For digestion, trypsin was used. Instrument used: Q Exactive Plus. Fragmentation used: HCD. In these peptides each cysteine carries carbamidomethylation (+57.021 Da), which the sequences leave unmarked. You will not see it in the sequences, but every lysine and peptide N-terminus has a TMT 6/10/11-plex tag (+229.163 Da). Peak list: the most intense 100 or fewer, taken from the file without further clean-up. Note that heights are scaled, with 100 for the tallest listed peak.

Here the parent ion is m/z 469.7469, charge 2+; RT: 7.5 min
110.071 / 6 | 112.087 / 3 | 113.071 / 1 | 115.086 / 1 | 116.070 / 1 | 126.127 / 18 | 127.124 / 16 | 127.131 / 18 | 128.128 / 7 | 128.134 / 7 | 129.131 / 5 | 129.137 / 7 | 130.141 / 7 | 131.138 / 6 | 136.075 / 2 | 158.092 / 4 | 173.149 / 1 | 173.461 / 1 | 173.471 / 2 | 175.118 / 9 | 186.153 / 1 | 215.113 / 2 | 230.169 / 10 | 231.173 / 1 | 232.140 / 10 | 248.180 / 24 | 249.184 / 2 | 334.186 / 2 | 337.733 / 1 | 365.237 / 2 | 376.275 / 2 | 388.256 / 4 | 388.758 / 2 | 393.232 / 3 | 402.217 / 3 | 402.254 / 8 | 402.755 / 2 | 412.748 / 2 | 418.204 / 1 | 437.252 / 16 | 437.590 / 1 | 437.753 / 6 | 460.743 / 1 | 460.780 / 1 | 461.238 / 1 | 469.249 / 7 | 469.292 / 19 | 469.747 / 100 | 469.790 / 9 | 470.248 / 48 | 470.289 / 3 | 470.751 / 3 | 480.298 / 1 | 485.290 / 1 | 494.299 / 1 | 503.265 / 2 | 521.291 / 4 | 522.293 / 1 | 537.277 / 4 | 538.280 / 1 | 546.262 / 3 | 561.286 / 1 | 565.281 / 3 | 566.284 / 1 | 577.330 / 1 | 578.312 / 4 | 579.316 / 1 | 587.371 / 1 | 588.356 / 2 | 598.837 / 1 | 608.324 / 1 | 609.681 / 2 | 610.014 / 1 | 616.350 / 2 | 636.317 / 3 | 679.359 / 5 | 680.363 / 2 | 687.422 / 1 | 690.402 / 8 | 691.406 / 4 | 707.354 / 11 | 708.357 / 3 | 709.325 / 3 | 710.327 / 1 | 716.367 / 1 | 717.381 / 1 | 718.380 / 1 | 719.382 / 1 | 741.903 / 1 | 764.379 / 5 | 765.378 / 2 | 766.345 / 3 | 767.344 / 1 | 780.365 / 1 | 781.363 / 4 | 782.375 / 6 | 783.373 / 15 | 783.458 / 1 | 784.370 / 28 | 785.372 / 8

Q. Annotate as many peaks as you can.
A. immonium R-NH3 (112.087); tag reporter (126.127); tag reporter (127.124); tag reporter (127.131); tag reporter (128.128); tag reporter (128.134); tag reporter (129.131); tag reporter (129.137); tag reporter (130.141); tag reporter (131.138); immonium Y (136.075); y1-NH3 (158.092); y1 (175.118); y2-NH3 (215.113); intact tag (230.169); intact tag iso1 (231.173); y2 (232.140); a1 (365.237); b1 (393.232); y4 (418.204); precursor-H2O 2+ (460.743); precursor-NH3 2+ (461.238); precursor 2+ (469.747); precursor 2+ iso1 (470.248); precursor 2+ iso2 (470.751); b3 (521.291); b3 iso1 (522.293); y6 (546.262); a4 (608.324); b4 (636.317); a5 (679.359); a5 iso1 (680.363); b5 (707.354); b5 iso1 (708.357); b6 (764.379); b6 iso1 (765.378)

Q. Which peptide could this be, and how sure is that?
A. YGADAGR, highly likely